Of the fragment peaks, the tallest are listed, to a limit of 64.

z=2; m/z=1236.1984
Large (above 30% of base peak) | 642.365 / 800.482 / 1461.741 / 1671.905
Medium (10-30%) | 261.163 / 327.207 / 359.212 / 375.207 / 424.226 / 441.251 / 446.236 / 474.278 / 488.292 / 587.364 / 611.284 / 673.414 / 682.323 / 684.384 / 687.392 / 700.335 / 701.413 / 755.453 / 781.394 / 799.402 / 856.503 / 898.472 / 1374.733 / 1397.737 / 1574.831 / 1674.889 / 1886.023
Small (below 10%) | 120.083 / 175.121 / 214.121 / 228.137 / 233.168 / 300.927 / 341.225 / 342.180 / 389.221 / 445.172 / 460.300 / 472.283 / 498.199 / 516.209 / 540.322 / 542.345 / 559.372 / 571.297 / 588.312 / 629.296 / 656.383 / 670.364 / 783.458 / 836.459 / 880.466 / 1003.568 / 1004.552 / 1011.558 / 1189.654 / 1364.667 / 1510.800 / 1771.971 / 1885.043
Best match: IFVGAVNVPSLGQWFTLPVSPSR
Match probability: 0.99
Modifications: none
Chemical formula: C117H179N29O30
Error: +18.2 ppm
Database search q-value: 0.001
Organism: Leuconostoc gasicomitatum
Order taken from the database: I1-F2, V3-A5, P9-L11, G12-Q13, P18-V19, P21-S22
What each peak is: 120.083 imm F, 175.121 y1, 214.121 VN internal, 228.137 VGA internal, 233.168 a2, 261.163 b2, 327.207 VGAV internal, 342.180 y3-NH3, 359.212 y3, 375.207 FVGA internal, 446.236 y4, 460.300 a5, 488.292 b5, 587.364 b6, 642.365 y6, 673.414 a7, 684.384 b7-NH3, 701.413 b7, 755.453 y7, 783.458 b8-NH3, 800.482 b8, 836.459 y15++, 856.503 y8, 1003.568 y9, 1189.654 y10, 1374.733 y12, 1671.905 y15, 1885.043 y17

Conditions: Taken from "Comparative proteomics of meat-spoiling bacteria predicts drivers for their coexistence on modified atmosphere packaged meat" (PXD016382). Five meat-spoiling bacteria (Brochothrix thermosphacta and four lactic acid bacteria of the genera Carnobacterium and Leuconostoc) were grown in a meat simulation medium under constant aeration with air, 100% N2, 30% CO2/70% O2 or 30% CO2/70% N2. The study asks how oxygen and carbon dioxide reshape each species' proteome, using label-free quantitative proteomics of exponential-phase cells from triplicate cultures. Recorded for this sample: material: bacterial cells; medium: meat simulation medium; time: exponential growth phase. Proteins were digested with trypsin. Spectra were acquired by HCD fragmentation; the instrument was Q Exactive HF-X.